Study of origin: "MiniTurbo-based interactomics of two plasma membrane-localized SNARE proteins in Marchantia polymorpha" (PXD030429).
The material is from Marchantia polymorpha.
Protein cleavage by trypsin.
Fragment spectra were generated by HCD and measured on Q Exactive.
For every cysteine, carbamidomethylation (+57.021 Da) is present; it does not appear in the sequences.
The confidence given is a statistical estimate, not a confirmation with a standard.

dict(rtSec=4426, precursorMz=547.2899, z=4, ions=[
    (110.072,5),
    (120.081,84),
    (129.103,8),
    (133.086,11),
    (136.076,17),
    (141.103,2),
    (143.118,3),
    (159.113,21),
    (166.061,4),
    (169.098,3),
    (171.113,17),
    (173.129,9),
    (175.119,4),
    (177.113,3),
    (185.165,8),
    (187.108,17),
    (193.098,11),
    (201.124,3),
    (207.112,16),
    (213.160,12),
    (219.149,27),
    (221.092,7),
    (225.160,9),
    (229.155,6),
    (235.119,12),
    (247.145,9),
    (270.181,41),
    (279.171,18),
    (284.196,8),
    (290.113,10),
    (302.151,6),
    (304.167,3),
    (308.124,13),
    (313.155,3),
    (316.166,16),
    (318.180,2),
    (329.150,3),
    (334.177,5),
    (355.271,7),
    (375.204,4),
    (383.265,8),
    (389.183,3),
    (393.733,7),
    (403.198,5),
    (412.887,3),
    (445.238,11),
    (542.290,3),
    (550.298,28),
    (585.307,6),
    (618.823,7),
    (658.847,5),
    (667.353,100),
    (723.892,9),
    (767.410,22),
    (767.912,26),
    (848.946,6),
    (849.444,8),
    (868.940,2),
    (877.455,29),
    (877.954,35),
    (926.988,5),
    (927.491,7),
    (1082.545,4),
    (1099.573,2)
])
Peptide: VSFVGYSIPHPSEERVNLR [very high, 99%]
PTMs: none; Elemental formula: C98H152N28O29; Error: +1.1 ppm; Bonds covered: 11 of 18; Protein match: DNA-directed RNA polymerases I and III subunit RPAC2 (AXG93_1847s1170, A0A176VIN6); Precursor neutral mass: 2185.130 Da; Order taken from the database: V1-S2, P11-E13, E14-L18
Labelled peaks: y11++ 667.353, imm(F) 120.081, y15++ isotope 877.954, y15++ 877.455, y9++ 550.298, internal FV-CO 219.149, y13++ isotope 767.912, y13++ 767.410, a2+ 159.113, imm(Y) 136.076, b2+ 187.108, b3-H2O+ 316.166, internal GYS 308.124, internal PH 235.119, internal GY-CO 193.098, y11+++ 445.238, internal GYS-H2O 290.113, internal SI-CO 173.129, internal FV 247.145, y12++ 723.892, y14++ isotope 849.444, y16++ isotope 927.491, y6++ 393.733, internal GY 221.092, y10++ 618.823, y15+++ 585.307, y14++ 848.946, b3+ 334.177, imm(H) 110.072, y16++ 926.988, y1+ 175.119, internal FVG 304.167, b2-H2O+ 169.098, internal SI 201.124, y10+++ 412.887, y15-NH3++ 868.940